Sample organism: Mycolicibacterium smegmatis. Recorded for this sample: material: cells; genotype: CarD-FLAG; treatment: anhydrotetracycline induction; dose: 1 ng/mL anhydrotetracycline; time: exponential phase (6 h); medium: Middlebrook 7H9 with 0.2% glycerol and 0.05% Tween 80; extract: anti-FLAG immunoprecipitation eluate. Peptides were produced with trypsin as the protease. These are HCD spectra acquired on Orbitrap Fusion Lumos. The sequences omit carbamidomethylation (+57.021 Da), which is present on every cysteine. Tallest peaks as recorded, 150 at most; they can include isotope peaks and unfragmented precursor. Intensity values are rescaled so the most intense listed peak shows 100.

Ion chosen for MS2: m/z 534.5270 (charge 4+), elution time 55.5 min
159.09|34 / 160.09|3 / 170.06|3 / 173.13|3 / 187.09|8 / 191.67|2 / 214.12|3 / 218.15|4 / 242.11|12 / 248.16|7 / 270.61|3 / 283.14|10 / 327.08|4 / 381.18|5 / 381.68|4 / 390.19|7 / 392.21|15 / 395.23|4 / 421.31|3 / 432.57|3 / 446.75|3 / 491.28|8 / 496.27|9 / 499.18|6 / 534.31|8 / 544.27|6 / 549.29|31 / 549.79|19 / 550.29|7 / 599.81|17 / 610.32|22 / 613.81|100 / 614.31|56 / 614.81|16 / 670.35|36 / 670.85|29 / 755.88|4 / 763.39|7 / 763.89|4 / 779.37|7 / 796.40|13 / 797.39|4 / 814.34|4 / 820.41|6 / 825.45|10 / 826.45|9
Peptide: AQRELDRLDEIWNTFTK - fairly confident
Calculated mass: 2134.0807 Da
Precursor error: -0.9 ppm
Matched intensity: 73%
Protein match: DNA-directed RNA polymerase subunit beta' (rpoC, A0QS66)
Position in protein: 212-228
Organism: Mycolicibacterium smegmatis
Order not fixed by the main ion series: A1-D9, T16-K17
Identified fragments: 613.81 is b10++, 614.31 is b10++ iso1, 670.35 is b11++, 159.09 is imm W, 549.29 is b9++, 670.85 is b11++ iso1, 610.32 is y5, 549.79 is b9++ iso1, 614.81 is b10++ iso2, 796.40 is y6, 496.27 is y4, 550.29 is b9++ iso2, 248.16 is y2, 779.37 is y6-NH3, 390.19 is y6-NH3++, 763.39 is b12++, 820.41 is b13++, 797.39 is y6 iso1, 763.89 is b12++ iso1, 395.23 is y3, 160.09 is imm W iso1